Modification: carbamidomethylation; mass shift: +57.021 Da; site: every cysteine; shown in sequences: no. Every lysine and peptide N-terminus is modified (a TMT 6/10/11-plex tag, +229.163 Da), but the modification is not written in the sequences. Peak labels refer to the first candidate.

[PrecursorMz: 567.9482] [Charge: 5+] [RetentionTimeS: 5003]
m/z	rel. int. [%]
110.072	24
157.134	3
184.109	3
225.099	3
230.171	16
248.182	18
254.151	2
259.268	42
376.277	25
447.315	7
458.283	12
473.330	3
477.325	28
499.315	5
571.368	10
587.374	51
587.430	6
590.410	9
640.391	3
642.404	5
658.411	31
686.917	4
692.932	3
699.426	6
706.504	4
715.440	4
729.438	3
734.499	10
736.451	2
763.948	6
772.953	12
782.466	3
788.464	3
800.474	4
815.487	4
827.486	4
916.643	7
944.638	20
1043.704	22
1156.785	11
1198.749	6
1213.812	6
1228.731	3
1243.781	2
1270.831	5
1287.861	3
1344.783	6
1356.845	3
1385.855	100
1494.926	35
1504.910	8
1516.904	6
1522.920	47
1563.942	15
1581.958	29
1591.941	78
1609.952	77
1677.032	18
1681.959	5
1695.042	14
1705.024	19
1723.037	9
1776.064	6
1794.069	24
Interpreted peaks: 376.277 is y1 +K, 447.315 is y2 +A, 587.374 is y4 +GT[-18.0106], 658.411 is y5 +A, 587.430 is b1 +K, 734.499 is b2 +F, 944.638 is b4 +PL, 1043.704 is b5 +V, 1156.785 is b6 +L, 1213.812 is b7 +G, 1270.831 is b8 +G, 1385.855 is b9 +D, 1522.920 is b10 +H, 1609.952 is b11 +S, 1723.037 is b12 +I, 1794.069 is b13 +A, 1504.910 is b10-18, 1591.941 is b11-18, 1705.024 is b12-18, 1776.064 is b13-18, 706.504 is a2, 916.643 is a4, 1494.926 is a10, 1581.958 is a11, 1695.042 is a12, 225.099 is internal HS, 110.072 is immonium H, 230.171 is intact tag
Possible peptides: {"KFPLVLGGDHSIAIGTLAGT[-18.0106]AK": 0.90}
Modifications: dehydration on T20
Chemical formula: C123[13C]12H222N29[15N]3O33
Calculated mass: 2834.6991 Da
Error: +2.0 ppm
Matched intensity: 72%
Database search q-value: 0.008
From protein: Arginase (rocF, P39138)
Residues: 88-109
Stretches of unproven order: P3-L4, I14-L17, G19-T20

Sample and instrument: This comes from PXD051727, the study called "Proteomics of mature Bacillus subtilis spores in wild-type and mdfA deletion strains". Sample: Bacillus subtilis PY79. Recorded for this sample: strain: PY79; material: mature spores; extract: high pH reversed-phase peptide fraction; fraction: 8. enzyme=trypsin. Instrument used: Orbitrap Fusion.